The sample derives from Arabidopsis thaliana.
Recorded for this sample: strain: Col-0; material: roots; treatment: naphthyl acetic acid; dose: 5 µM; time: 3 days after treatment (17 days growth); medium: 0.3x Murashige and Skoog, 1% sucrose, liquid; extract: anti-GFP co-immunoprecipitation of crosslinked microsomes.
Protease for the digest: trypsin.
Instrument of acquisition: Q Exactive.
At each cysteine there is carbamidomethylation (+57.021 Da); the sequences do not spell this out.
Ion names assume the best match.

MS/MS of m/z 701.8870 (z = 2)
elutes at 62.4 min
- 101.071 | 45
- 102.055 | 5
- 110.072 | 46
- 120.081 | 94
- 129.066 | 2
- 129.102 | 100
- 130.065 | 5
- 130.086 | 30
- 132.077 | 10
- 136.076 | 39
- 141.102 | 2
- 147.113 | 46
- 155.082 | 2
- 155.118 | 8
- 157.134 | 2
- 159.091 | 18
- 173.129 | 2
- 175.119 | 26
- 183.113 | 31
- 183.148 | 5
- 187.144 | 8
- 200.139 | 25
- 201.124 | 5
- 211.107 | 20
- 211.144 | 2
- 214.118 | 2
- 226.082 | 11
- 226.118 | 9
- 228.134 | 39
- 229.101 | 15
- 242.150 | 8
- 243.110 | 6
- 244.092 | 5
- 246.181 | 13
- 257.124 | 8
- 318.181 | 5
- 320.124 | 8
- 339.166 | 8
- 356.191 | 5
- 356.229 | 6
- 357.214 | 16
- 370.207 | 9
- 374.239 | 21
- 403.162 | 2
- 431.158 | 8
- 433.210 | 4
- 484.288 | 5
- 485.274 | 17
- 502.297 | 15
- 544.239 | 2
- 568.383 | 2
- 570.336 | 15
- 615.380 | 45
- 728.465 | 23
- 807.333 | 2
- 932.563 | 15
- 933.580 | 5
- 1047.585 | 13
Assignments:
y1 147.113
y2 246.181
y3 374.239
y4 502.297
y5 615.380
y6 728.465
y8 932.563
y9 1047.585
b2 228.134
b3 356.191
y1-H2O 129.102
y1-NH3 130.086
y3-H2O 356.229
y3-NH3 357.214
y4-H2O 484.288
y4-NH3 485.274
b2-NH3 211.107
b3-NH3 339.166
a2 200.139
int. LQ 242.150
int. NQ 243.110
int. QD 244.092
int. QQ 257.124
int. GFI 318.181
int. DGF 320.124
int. LQQ 370.207
int. DGFI 433.210
imm Q 101.071
imm F 120.081
Peptide call: LNQDGFILQQVK (99%)
Mods: none; Chemical formula: C63H103N17O19; Mass error: -1.5 ppm; Bonds covered: 9 of 11; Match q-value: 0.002